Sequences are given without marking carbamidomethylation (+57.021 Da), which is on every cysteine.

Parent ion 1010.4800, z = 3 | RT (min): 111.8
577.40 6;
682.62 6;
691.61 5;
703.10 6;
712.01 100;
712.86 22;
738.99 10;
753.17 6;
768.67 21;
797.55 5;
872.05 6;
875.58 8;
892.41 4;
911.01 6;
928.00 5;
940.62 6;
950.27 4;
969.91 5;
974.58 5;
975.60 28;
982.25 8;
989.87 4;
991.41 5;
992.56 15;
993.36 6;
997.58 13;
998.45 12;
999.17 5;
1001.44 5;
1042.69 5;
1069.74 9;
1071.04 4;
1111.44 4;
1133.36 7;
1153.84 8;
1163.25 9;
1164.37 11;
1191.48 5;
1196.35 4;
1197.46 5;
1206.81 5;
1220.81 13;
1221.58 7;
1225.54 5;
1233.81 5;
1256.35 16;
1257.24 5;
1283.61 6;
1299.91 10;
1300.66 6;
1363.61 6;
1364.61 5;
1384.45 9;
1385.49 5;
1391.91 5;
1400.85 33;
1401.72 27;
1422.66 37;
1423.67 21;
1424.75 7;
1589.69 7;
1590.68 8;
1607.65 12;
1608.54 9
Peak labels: {"940.62": "y8", "997.58": "y9", "577.40": "y11++", "1422.66": "y14", "712.01": "y14++", "768.67": "y15++", "875.58": "y17++", "975.60": "y19++", "1163.25": "y22++", "1220.81": "y23++", "1256.35": "y24++", "1299.91": "y25++", "1400.85": "y27++", "1607.65": "b15", "1164.37": "b11-NH3", "1363.61": "b13-H2O", "738.99": "b14-H2O++", "1589.69": "b15-H2O", "1423.67": "y14 isotope", "1608.54": "b15 isotope"}
Candidates, best first:
* TQDSSADSCQTVTLIPGDGVGPELMHSVK 0.90
Modifications: only the fixed ones
Elemental formula: C125H205N35O48S2
Calculated monoisotopic mass: 3028.4118 Da
Precursor error: +2.1 ppm
Intensity explained: 55%
Bonds covered: 12 of 28
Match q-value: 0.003
Observed mass: 3028.418 Da
Termini: one end was not made by the enzyme

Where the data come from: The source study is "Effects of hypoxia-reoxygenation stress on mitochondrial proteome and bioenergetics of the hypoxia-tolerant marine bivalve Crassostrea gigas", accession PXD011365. Sample organism: Magallana gigas. The sample: material: gill mitochondria; extract: phosphoprotein-enriched mitochondrial proteins. Protease: trypsin. The fragments were produced by CID. Fragments were measured at unit resolution, so match them within 0.5 m/z.